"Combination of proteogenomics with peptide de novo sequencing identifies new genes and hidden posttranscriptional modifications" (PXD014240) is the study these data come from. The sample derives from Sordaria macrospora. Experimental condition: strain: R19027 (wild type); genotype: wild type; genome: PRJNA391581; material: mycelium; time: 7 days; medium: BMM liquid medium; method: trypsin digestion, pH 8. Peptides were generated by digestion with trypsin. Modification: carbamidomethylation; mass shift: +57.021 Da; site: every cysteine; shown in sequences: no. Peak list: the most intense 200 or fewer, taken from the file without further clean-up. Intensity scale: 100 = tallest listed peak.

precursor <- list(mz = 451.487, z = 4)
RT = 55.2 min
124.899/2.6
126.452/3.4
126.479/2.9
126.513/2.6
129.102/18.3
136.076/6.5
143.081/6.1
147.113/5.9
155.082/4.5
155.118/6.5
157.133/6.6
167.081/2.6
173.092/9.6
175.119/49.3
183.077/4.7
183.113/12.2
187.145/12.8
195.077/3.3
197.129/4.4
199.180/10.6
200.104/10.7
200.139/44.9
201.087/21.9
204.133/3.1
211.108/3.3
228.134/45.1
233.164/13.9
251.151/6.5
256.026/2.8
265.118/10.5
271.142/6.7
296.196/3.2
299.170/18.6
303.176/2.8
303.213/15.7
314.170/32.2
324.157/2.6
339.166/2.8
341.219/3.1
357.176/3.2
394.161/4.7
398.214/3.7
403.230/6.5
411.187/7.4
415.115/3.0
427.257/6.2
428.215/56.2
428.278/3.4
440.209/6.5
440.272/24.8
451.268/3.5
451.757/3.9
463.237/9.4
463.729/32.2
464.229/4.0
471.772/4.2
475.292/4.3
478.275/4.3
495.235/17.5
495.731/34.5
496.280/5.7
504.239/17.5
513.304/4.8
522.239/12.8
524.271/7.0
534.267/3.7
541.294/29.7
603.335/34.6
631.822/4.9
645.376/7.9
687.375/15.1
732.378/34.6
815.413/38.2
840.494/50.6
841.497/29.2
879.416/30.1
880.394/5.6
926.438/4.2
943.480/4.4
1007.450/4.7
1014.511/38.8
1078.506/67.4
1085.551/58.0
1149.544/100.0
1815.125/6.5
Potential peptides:
- NLAELIAAQM[+15.9949]EYHKR: 99%
Chemical formula: C78H127N23O24S
Calculated mass: 1801.9145 Da
Backbone bonds with an ion: 13 of 14
Source protein: BAR domain-containing protein (SMACR_12585, A0A8S9A0N5)
Protein positions: 275-289
Species: Sordaria macrospora
Order taken from the database: N1-L2
Matched peaks:
m/z 136.076: imm(Y)
m/z 143.081: int. AA
m/z 173.092: int. AE-28
m/z 175.119: y(1)
m/z 183.077: int. AE-18
m/z 200.104: int. AQ
m/z 200.139: a(2)
m/z 201.087: int. AE
m/z 211.108: b(2)-17
m/z 228.134: b(2)
m/z 271.142: int. AAQ
m/z 299.170: b(3)
m/z 303.213: y(2)
m/z 314.170: int. LAE
m/z 411.187: b(4)-17
m/z 427.257: int. LAEL
m/z 428.215: b(4)
m/z 440.209: y(6)(2+)
m/z 440.272: y(3)
m/z 495.235: y(7)-18(2+)
m/z 495.731: y(7)-17(2+)
m/z 504.239: y(7)(2+)
m/z 513.304: a(5)
m/z 524.271: b(5)-17
m/z 541.294: b(5)
m/z 603.335: y(4)
m/z 631.822: y(10)(2+)
m/z 732.378: y(5)
m/z 815.413: y(6)-64
m/z 879.416: y(6)
m/z 943.480: y(7)-64
m/z 1014.511: y(8)-64
m/z 1078.506: y(8)
m/z 1085.551: y(9)-64
m/z 1149.544: y(9)